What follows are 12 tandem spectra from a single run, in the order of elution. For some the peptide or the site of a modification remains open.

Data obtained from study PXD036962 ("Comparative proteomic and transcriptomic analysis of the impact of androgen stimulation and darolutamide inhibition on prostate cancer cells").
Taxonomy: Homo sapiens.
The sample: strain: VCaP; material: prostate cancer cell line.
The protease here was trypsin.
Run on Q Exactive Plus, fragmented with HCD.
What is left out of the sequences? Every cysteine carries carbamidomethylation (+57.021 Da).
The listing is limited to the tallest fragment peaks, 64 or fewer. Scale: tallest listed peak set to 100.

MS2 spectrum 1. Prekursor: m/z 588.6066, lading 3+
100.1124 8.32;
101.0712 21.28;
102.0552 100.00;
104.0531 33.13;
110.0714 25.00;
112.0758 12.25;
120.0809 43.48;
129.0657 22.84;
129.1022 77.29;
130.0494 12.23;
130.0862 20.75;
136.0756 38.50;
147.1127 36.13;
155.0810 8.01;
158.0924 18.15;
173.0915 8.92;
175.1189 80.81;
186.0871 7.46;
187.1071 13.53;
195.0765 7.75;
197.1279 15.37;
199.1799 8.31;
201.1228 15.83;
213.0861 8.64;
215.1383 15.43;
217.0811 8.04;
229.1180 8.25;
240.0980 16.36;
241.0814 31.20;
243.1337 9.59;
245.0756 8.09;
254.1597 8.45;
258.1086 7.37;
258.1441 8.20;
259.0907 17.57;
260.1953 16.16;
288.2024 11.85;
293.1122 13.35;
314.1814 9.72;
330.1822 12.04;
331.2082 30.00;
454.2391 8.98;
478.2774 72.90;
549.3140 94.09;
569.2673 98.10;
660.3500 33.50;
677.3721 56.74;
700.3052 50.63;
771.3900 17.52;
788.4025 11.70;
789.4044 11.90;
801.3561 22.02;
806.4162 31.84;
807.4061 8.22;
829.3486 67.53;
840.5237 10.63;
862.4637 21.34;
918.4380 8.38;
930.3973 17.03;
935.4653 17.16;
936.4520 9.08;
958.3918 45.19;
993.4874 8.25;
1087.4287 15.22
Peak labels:
101.07 → imm Q
102.06 → imm E
104.05 → imm M
120.08 → imm F
158.09 → y1-NH3
175.12 → y1
217.08 → ED-CO internal
240.10 → EQ-H2O internal
241.08 → EE-H2O internal
245.08 → ED internal
254.16 → b2
258.11 → EQ internal
259.09 → EE internal
314.18 → y2-NH3
331.21 → y2
454.24 → b4
478.28 → y3
549.31 → y4
569.27 → b5
660.35 → y5-NH3
677.37 → y5
700.31 → b6
788.40 → y6-H2O
789.40 → y6-H2O 13C
801.36 → a7
806.42 → y6
829.35 → b7
918.44 → y7-NH3
930.40 → a8
935.47 → y7
958.39 → b8
1087.43 → b9
Ranking:
1. RPAEDMEEEQAFK[+27.9949]R | 90%
Formula: C73H114N22O27S
Intensity explained: 68%
Bonds covered: 11 of 13
Protein match: Heterogeneous nuclear ribonucleoprotein K (HNRNPK, P61978)
Position in protein: 22-35
Neutral mass: 1762.798 Da
Residues whose order the peaks leave open: R1-P2, A3-E4

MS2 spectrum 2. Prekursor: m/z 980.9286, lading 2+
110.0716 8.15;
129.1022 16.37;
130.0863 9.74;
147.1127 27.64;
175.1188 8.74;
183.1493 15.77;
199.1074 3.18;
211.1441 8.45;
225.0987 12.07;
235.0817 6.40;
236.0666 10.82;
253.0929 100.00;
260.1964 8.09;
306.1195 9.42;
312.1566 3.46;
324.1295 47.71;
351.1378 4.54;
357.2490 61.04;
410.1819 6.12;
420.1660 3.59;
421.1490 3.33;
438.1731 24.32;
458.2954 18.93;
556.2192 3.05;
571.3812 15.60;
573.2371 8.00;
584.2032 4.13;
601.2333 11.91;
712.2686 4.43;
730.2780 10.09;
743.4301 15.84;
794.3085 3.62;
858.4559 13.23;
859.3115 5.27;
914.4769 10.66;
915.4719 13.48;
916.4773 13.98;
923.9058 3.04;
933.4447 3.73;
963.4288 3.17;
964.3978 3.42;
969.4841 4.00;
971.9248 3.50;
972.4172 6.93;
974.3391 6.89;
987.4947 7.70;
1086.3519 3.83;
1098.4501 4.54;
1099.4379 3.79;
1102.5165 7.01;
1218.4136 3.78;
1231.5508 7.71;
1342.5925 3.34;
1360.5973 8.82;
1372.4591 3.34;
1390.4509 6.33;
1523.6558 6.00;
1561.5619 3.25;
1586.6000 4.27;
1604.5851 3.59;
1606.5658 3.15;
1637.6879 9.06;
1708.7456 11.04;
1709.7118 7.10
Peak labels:
110.07 → imm H
129.10 → y1-H2O
130.09 → y1-NH3
147.11 → y1
183.15 → PI-CO internal
199.11 → TP internal
211.14 → PI internal
225.10 → a2
235.08 → b2-H2O
253.09 → b2
260.20 → y2
306.12 → b3-H2O
324.13 → b3
357.25 → y3
420.17 → b4-H2O
421.15 → b4-NH3
438.17 → b4
458.30 → y4
571.38 → y5
573.24 → a5
584.20 → b5-NH3
601.23 → b5
712.27 → b6-H2O
730.28 → b6
743.43 → y7
858.46 → y8
859.31 → b7
969.48 → y9-H2O
971.92 → p-H2O²⁺
972.42 → p-NH3²⁺
974.34 → b8
987.49 → y9
1086.35 → b9-NH3
1102.52 → y10
1218.41 → b10
1231.55 → y11
1342.59 → y12-H2O
1360.60 → y12
1372.46 → b12-H2O
1390.45 → b12
1523.66 → y13
1586.60 → b14-H2O
1604.59 → b14
1637.69 → y14
1708.75 → y15
Ranking:
1. DHANYEEDEN[+0.9840]GDITPIK | 99%
Formula: C82H121N21O35
Intensity explained: 84%
Bonds covered: 14 of 16
Protein match: M-phase phosphoprotein 6 (MPHOSPH6, Q99547)
Position in protein: 134-150
Neutral mass: 1959.843 Da
Residues whose order the peaks leave open: D1-H2, G11-D12

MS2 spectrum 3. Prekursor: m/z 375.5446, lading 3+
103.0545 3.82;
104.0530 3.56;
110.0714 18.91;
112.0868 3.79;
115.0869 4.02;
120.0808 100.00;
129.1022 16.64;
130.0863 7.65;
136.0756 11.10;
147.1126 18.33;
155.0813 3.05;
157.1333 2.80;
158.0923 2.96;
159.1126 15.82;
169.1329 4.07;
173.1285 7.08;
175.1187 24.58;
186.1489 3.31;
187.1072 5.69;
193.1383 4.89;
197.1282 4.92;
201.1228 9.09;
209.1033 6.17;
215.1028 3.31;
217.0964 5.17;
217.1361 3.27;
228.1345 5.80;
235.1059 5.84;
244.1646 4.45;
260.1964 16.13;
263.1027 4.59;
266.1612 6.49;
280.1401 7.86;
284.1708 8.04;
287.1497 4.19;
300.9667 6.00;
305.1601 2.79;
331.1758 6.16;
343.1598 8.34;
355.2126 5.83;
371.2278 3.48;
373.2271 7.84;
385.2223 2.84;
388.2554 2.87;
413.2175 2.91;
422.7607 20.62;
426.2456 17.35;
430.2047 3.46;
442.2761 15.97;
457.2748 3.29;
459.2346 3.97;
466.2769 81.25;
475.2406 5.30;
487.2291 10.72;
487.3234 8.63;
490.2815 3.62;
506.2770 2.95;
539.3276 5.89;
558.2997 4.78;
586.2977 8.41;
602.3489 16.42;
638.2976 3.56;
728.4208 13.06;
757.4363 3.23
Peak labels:
110.07 → imm H
120.08 → imm F
129.10 → y1-H2O
130.09 → y1-NH3
147.11 → y1
228.13 → AGV internal
266.16 → y2-H2O
280.14 → AAH internal
284.17 → y2
355.21 → y3
426.25 → y4
430.20 → b5
459.23 → a6
487.23 → b6
539.33 → y5
558.30 → a7
586.30 → b7
Ranking:
1. GFT[-18.0106]AAGVLAAHK | 80%
Neutral mass: 1123.612 Da

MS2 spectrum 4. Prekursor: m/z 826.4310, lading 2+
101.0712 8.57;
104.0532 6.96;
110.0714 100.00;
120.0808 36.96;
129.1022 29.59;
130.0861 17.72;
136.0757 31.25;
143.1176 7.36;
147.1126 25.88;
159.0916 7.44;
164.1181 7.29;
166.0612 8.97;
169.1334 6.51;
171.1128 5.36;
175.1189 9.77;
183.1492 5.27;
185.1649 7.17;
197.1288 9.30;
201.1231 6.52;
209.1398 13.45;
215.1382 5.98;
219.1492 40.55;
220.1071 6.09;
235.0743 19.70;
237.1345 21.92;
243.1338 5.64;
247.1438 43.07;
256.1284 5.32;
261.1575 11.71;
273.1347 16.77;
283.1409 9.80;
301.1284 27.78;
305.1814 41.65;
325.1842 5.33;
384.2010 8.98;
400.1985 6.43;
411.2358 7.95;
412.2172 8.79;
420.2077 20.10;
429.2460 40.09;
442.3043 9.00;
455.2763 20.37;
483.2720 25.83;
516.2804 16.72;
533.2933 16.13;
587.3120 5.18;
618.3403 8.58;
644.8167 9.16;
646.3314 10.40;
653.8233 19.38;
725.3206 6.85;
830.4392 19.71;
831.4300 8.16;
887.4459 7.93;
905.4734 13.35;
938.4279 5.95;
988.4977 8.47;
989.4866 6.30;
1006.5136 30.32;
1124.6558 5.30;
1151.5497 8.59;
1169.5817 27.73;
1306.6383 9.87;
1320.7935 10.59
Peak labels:
110.07 → imm H
120.08 → imm F
129.10 → y1-H2O
130.09 → y1-NH3
136.08 → imm Y
147.11 → y1
159.09 → imm W
209.14 → VH-CO internal
219.15 → a2
237.13 → VH internal
247.14 → b2
273.13 → HY-CO internal
301.13 → HY internal
305.18 → y3
384.20 → FVH internal
400.20 → VHY internal
420.21 → y4
429.25 → W[+15.9949]LL internal
455.28 → a4
483.27 → b4
533.29 → y5
618.34 → a5
644.82 → y11-H2O²⁺
646.33 → b5
653.82 → y11²⁺
830.44 → y7-H2O
831.43 → y7-NH3
905.47 → y8
989.49 → y9-NH3
1006.51 → y9
1169.58 → y10
1306.64 → y11
Ranking:
1. VFVHYTGW[+15.9949]LLDGTK | 70%
Neutral mass: 1650.847 Da

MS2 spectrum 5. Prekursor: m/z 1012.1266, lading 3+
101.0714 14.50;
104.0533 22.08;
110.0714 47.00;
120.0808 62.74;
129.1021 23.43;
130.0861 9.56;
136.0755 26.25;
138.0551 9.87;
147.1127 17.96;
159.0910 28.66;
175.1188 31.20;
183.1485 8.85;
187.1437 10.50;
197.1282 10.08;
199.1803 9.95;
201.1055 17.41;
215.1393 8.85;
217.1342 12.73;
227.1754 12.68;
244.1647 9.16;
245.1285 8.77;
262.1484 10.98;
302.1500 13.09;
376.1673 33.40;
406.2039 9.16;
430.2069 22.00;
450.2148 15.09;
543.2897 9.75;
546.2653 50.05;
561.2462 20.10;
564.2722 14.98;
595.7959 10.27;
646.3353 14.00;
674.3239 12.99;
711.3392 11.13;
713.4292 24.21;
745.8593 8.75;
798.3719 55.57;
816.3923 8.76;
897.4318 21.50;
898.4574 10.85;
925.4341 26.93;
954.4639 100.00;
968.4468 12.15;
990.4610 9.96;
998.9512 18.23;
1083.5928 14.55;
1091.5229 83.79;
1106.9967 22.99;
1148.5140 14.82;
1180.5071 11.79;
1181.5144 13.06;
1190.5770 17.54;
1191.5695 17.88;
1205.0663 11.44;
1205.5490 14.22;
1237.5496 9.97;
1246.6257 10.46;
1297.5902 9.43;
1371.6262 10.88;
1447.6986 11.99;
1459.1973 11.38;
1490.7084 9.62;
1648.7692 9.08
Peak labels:
101.07 → imm Q
104.05 → imm M
110.07 → imm H
120.08 → imm F
159.09 → imm W
175.12 → y1
201.11 → a2
245.13 → y2-NH3
262.15 → y2
302.15 → y3-NH3
376.17 → b3
406.20 → y4
430.21 → PFGQ internal
543.29 → PFGQL internal
546.27 → y11²⁺
561.25 → b5
564.27 → y6
595.80 → y12²⁺
646.34 → a6
674.32 → b6
711.34 → y7
745.86 → y15²⁺
798.37 → y8
816.39 → y17-NH3²⁺
897.43 → y9
925.43 → y20²⁺
954.46 → y10
990.46 → y21-NH3²⁺
998.95 → y21²⁺
1091.52 → y11
1107.00 → y23²⁺
1148.51 → y24-CH4SO²⁺
1180.51 → y24²⁺
1190.58 → y12
1490.71 → y15
1648.77 → y17
Ranking:
1. MPFGQLM[+15.9949]SEFGGSGTGGWVHGVSFSASGSR at M+1 | 99%
Formula: C132H193N37O42S2
Intensity explained: 71%
Bonds covered: 18 of 29
Protein match: Actin-related protein 2/3 complex subunit 1A (ARPC1A, Q92747)
Position in protein: 189-218
Neutral mass: 3033.358 Da (M+1 peak)
Residues whose order the peaks leave open: M1-F3, G4-Q5, S8-E9, G11-S13, G14-T15, G16-W18, S25-A26, S27-G28

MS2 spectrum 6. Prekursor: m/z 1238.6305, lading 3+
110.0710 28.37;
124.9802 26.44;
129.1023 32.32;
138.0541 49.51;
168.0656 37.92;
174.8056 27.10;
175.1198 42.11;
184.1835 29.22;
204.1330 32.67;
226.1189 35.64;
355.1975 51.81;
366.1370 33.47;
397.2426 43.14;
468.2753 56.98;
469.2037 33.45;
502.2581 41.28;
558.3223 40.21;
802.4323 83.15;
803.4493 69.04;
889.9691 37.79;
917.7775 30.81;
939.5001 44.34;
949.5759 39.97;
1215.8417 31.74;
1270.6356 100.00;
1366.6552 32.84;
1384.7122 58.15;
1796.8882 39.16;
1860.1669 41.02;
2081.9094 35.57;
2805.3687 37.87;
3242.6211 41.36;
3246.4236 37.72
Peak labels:
110.07 → imm H
129.10 → y1-H2O
204.13 → y2
355.20 → PSVA internal
397.24 → b4
468.28 → b5
469.20 → PQQD internal
558.32 → y6
802.43 → y8
889.97 → y17-H2O²⁺
939.50 → y9
1270.64 → y12
Ranking:
1. LPSVAFPTAMM[+15.9949]PQQDGQVAQTILPAYHPFPASVGK at M+3 | 30%
2. LPSVAFPTAM[+15.9949]MPQQDGQVAQTILPAYHPFPASVGK at M+3 | 20%
Positional isomers that this scan does not fully resolve.
Neutral mass: 3712.870 Da (M+3 peak)

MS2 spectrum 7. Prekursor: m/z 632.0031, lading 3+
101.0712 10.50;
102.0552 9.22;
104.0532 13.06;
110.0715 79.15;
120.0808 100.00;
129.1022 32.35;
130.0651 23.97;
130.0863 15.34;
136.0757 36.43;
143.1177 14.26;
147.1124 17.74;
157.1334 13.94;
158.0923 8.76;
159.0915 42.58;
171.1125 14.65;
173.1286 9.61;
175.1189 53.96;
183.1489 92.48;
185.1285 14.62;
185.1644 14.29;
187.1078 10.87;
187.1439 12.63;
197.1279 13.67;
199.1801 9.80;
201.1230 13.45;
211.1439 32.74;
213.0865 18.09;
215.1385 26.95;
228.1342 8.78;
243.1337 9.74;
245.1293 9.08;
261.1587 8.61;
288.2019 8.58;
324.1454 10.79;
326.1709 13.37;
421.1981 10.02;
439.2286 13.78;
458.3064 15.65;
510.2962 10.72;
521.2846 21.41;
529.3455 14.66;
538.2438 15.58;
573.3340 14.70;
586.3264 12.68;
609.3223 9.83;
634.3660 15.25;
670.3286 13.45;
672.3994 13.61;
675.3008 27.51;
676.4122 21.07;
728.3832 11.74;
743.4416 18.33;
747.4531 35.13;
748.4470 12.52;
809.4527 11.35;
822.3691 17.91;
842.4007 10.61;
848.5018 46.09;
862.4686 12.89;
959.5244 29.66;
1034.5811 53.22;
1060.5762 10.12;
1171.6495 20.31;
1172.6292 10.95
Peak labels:
101.07 → imm Q
104.05 → imm M
110.07 → imm H
120.08 → imm F
158.09 → y1-NH3
175.12 → y1
326.17 → IPD internal
521.28 → y4
538.24 → b4
586.33 → PDLLF internal
634.37 → y5
675.30 → b5
747.45 → y6
822.37 → b6
862.47 → y7
959.52 → y8
Ranking:
1. [+27.9949]-QIMHHFIPDLLFAQR | 80%
Neutral mass: 1892.987 Da
Apparently also in the isolation window: PLNNPWHWTAFAGILR, charge 3, m/z 631.67; its peaks: b2 211.14, y2 288.20, b4 439.23, y4 458.31, y5 529.35, y6 676.41, y8 848.50, y9 1034.58

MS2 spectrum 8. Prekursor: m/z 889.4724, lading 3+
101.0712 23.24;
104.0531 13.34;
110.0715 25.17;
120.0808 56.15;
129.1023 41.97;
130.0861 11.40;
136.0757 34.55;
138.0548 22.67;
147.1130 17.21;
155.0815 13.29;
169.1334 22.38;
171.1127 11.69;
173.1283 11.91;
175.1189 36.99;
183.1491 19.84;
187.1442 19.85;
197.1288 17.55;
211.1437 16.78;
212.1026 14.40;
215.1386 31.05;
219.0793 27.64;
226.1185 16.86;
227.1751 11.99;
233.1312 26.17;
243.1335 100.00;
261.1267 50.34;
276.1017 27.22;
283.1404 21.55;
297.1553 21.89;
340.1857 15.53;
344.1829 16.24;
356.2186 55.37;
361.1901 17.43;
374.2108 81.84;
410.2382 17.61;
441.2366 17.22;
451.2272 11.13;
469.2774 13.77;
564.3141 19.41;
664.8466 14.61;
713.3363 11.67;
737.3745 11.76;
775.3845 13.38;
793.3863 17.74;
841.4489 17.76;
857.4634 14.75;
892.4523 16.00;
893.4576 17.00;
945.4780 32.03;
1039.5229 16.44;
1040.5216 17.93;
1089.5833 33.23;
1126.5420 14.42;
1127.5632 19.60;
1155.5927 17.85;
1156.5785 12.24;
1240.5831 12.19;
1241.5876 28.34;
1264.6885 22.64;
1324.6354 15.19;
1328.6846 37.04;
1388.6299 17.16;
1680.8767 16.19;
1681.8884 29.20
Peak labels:
101.07 → imm Q
104.05 → imm M
110.07 → imm H
120.08 → imm F
129.10 → y1-H2O
130.09 → y1-NH3
147.11 → y1
215.14 → a2
243.13 → b2
297.16 → PQA internal
340.19 → PLE internal
344.18 → LET internal
356.22 → b3
410.24 → PQAL internal
441.24 → PLET internal
664.85 → y11²⁺
775.38 → y6
1089.58 → y19²⁺
1264.69 → y11-CH4SO
1328.68 → y11
Ranking:
1. LELMPLETPQALPPM[+15.9949]LVHGTFWK at M+2 | 90%
Formula: C125H194N28O32S2
Intensity explained: 39%
Bonds covered: 6 of 22
Protein match: tRNA 2'-phosphotransferase 1 (TRPT1, Q86TN4)
Position in protein: 113-135
Neutral mass: 2665.395 Da (M+2 peak)
Residues whose order the peaks leave open: L1-E2, P5-L12, P13-V17, H18-W22

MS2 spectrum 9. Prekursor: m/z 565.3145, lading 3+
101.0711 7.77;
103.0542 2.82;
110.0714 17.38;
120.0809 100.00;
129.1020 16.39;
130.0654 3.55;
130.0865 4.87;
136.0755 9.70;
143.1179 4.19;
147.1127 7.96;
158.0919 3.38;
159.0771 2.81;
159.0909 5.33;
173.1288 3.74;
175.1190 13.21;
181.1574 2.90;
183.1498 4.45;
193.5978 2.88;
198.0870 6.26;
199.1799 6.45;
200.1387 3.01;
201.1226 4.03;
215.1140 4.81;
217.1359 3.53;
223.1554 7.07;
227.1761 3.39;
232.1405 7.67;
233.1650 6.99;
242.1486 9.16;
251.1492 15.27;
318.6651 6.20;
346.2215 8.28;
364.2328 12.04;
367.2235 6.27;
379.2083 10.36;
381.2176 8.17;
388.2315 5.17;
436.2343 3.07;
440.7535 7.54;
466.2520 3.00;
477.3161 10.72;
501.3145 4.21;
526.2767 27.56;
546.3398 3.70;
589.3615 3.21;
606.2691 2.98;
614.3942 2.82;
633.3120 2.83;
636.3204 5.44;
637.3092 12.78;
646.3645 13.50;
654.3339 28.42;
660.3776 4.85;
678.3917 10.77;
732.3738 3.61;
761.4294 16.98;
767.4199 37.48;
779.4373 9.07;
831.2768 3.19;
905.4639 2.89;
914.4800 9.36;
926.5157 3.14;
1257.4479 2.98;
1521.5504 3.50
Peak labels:
101.07 → imm Q
110.07 → imm H
120.08 → imm F
158.09 → y1-NH3
173.13 → LS-CO internal
175.12 → y1
199.18 → LL-CO internal
201.12 → LS internal
215.11 → y2-NH3
223.16 → a2
227.18 → LL internal
232.14 → y2
242.15 → LQ internal
251.15 → b2
346.22 → b3-H2O
364.23 → b3
379.21 → y3
381.22 → b7-H2O²⁺
477.32 → b4
526.28 → y4
546.34 → b5-H2O
637.31 → y5-NH3
654.33 → y5
660.38 → b6-H2O
678.39 → b6
761.43 → b7-H2O
767.42 → y6
779.44 → b7
914.48 → y7
926.52 → b8
Ranking:
1. HLLLSNTFLQFFGR at M+1 | 99%
Formula: C81H121N21O19
Intensity explained: 71%
Bonds covered: 11 of 13
Protein match: BAR/IMD domain-containing adapter protein 2-like 2 (BAIAP2L2, Q6UXY1)
Position in protein: 191-204
Neutral mass: 1692.922 Da (M+1 peak)
Residues whose order the peaks leave open: H1-L2, S5-N6

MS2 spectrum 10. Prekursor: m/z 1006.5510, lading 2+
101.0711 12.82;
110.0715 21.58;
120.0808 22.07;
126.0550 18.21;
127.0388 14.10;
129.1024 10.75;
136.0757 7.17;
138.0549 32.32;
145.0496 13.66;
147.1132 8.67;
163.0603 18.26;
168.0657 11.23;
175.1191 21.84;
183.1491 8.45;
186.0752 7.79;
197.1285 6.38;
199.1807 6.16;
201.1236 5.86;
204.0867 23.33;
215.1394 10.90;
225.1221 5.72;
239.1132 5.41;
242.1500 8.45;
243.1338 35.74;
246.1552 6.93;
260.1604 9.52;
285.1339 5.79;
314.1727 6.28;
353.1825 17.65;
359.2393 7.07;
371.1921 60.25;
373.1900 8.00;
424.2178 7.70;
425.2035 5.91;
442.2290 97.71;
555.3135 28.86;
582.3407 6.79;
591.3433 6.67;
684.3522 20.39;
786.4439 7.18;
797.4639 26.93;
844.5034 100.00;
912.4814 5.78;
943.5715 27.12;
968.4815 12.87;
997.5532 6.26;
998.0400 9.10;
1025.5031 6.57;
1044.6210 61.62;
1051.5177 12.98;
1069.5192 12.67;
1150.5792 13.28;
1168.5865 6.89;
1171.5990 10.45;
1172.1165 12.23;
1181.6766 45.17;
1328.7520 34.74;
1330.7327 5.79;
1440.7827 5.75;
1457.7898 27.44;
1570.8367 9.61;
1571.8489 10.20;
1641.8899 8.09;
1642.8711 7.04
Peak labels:
101.07 → imm Q
110.07 → imm H
120.08 → imm F
175.12 → y1
197.13 → VP internal
201.12 → TV internal
215.14 → a2
225.12 → b2-H2O
239.11 → HT internal
242.15 → LQ internal
243.13 → b2
246.16 → y2
285.13 → FH internal
314.17 → ALE internal
353.18 → b3-H2O
359.24 → y3
371.19 → b3
424.22 → b4-H2O
425.20 → b4-NH3
442.23 → b4
555.31 → b5
582.34 → y10-H2O²⁺
591.34 → y10²⁺
684.35 → b6
844.50 → y7
943.57 → y8
968.48 → b8
997.55 → p-H2O²⁺
998.04 → p-NH3²⁺
1044.62 → y9
1051.52 → b9-H2O
1150.58 → b10-H2O
1181.68 → y10
1328.75 → y11
1457.79 → y12
Ranking:
1. [+27.9949]-TLQALEFHTVPFQLLAR | 80%
Neutral mass: 2011.087 Da

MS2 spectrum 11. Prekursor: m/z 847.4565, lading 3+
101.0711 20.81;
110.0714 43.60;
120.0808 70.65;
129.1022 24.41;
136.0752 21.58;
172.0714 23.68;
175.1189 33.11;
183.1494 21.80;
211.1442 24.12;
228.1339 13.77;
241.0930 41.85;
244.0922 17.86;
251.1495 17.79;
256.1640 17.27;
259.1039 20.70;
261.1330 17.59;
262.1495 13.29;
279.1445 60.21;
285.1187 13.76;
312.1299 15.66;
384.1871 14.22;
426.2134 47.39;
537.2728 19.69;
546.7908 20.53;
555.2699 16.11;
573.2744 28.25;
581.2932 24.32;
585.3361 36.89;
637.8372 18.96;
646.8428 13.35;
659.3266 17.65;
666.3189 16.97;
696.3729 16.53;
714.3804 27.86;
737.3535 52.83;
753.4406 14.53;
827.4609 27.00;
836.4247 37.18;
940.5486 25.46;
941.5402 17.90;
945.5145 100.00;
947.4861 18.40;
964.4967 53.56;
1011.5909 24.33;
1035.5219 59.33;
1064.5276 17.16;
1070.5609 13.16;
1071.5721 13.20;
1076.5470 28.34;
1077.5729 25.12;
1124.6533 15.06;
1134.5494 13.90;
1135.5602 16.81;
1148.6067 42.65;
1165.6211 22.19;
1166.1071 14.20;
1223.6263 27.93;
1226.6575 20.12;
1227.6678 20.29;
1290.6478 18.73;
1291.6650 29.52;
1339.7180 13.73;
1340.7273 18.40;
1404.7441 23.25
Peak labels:
101.07 → imm Q
120.08 → imm F
175.12 → y1
183.15 → a2
211.14 → b2
262.15 → y2
426.21 → b7²⁺
537.27 → y4
637.84 → b11-H2O²⁺
646.84 → b11²⁺
666.32 → y5
696.37 → b12²⁺
737.35 → y6
836.42 → y7
947.49 → b8-NH3
964.50 → b8
1035.52 → y9
1077.57 → b9
1148.61 → y10
Ranking:
1. IPPEREELIQSVLAQVAEQFSR at M+1 | 99%
Formula: C112H183N31O36
Intensity explained: 36%
Bonds covered: 13 of 21
Protein match: High affinity cGMP-specific 3',5'-cyclic phosphodiesterase 9A (PDE9A, O76083)
Position in protein: 145-166
Neutral mass: 2539.348 Da (M+1 peak)
Residues whose order the peaks leave open: I1-P2, P3-E7, Q10-S11, A14-Q15, Q19-F20

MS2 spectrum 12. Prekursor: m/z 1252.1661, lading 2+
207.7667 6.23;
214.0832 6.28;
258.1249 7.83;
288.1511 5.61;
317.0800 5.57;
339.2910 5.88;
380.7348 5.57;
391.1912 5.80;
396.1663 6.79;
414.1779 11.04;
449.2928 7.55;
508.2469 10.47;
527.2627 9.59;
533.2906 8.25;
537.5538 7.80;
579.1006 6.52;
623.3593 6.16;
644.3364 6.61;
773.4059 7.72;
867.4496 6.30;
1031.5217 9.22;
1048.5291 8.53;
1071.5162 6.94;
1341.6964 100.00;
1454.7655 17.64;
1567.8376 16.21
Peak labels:
258.12 → b2
288.15 → SSI internal
414.18 → b4-H2O
527.26 → b5-H2O
533.29 → y4
644.34 → b6
1031.52 → y8
1048.53 → b9
1341.70 → y11
1454.77 → y12
1567.84 → y13
Ranking:
1. AWSSIVYQLIPNVQQLEMNLR at M+1 | 90%
Formula: C113H180N30O32S
Intensity explained: 66%
Bonds covered: 7 of 20
Neutral mass: 2502.318 Da (M+1 peak)
Residues whose order the peaks leave open: A1-W2, S3-V6, Y7-Q8, P11-V13, Q14-E17, M18-R21